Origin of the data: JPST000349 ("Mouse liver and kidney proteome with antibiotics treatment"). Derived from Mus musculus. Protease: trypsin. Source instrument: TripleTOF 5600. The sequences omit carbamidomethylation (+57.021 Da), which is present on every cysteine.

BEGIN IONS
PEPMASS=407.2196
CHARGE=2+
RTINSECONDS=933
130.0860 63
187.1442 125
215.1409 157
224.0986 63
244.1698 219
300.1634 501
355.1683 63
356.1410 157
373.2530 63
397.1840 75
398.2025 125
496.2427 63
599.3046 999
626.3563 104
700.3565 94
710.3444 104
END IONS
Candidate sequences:
#1 LTPEEPK (high)
Modifications: none; Calculated mass: 812.4280 Da; Mass error: -4.1 ppm; Species: Mus musculus; Precursor neutral mass: 812.425 Da
Annotation: 244.1698 (y2), 599.3046 (y5), 700.3565 (y6), 215.1409 (b2), 130.0860 (y1-NH3), 187.1442 (a2)